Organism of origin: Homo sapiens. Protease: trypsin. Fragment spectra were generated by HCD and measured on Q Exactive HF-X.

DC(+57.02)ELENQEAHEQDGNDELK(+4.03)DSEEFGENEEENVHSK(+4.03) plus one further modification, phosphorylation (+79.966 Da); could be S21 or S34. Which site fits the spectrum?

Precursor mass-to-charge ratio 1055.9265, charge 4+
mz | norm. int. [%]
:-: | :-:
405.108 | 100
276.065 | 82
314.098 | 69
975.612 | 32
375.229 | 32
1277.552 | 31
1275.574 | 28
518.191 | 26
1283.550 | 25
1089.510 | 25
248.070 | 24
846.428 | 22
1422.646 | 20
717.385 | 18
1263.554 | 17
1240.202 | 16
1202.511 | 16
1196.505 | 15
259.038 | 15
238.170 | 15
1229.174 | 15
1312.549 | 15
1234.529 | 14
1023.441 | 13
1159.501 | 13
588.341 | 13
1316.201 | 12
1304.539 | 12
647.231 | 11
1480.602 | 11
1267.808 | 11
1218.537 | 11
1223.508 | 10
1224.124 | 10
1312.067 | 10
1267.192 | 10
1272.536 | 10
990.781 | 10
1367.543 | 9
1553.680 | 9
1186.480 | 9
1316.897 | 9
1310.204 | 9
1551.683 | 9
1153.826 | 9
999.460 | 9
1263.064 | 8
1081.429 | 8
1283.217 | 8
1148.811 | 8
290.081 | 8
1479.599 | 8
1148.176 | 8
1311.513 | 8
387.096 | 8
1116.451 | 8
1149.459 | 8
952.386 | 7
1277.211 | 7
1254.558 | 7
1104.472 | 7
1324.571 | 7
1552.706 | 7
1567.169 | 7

The modification resides on S21; written in full, DC(+57.02)ELENQEAHEQDGNDELK(+4.03)DS(+79.97)EEFGENEEENVHSK(+4.03). Judged by y3 at 375.229, y9 at 1089.510 and y11 at 1275.574, the fit is to S21 and not to S34.

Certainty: 99%
Marked peaks: y2 +SK(+4.03) (238.170), y3 +H (375.229), y5 +NV (588.341), y6 +E (717.385), y7 +E (846.428), y9 +NE (1089.510), y10 +E (1218.537), y11 +G (1275.574), y12 +F (1422.646), y13 +E (1551.683), y18(2+) (1104.472), y21(2+) +NDE (1283.550), b2 +DC(+57.02) (276.065), b3 +E (405.108), b4 +L (518.191), b5 +E (647.231), y22-H3PO4(2+) (1263.064), b3-H2O (387.096), a2 (248.070), int(C(+57.02)E) (290.081)